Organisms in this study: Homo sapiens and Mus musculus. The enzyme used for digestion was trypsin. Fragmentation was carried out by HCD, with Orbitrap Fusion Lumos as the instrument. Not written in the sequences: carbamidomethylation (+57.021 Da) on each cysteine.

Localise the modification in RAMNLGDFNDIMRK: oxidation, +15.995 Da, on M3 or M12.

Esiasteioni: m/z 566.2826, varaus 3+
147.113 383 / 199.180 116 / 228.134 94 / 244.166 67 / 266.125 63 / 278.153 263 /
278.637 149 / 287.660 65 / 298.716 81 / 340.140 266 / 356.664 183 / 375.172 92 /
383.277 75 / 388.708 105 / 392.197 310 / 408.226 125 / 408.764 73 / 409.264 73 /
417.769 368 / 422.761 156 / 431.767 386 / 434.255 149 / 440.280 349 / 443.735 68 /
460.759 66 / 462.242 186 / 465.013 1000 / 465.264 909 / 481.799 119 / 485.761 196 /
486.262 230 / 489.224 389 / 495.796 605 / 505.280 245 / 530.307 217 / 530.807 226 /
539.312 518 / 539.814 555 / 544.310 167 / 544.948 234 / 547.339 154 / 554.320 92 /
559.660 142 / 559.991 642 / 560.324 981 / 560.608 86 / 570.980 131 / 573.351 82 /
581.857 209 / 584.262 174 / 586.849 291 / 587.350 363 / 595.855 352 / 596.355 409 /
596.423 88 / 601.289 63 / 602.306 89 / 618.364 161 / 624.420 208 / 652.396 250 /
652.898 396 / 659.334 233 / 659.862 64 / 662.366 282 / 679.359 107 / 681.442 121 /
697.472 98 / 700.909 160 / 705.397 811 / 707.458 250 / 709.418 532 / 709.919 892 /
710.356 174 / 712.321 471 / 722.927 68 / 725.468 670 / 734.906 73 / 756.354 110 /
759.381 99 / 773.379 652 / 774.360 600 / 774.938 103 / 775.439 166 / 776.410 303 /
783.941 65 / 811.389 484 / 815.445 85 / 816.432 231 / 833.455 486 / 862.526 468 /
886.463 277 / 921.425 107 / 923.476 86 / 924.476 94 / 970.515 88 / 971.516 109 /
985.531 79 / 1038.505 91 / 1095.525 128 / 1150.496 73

Putting the modification on M3 matches b_4 at 489.224, b_7 at 774.360 and y_6 at 776.410; putting it on M12 does not. The modification is on M3: RAM[Oxidation]NLGDFNDIMRK.

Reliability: 98%
Fragment annotation: y_1 at 147.113 | y_3 at 434.255 | y_4 at 547.339 | y_5 at 662.366 | y_6 at 776.410 | y_6(2+) at 388.708 | y_7 at 923.476 | y_7(2+) at 462.242 | y_8 at 1038.505 | y_9 at 1095.525 | b_4 at 489.224 | b_5 at 602.306 | b_6 at 659.334 | b_7 at 774.360 | b_8 at 921.425 | b_10 at 1150.496 | y_4-17 at 530.307 | y_6-17 at 759.381 | b_7-64 at 710.356 | parent-64(3+) at 544.948 | parent-17(3+) at 560.608 | y_7 13C at 924.476
Likely co-fragmented peptide: ILRQLTHQSIINMK (3+, m/z 565.66): y_2 at 278.153 | b_3 at 383.277 | y_3 at 392.197 | y_4 at 505.280 | y_5 at 618.364 | b_5 at 624.420 | y_6 at 705.397 | b_6 at 725.468 | y_7 at 833.455 | b_7 at 862.526 | y_8 at 970.515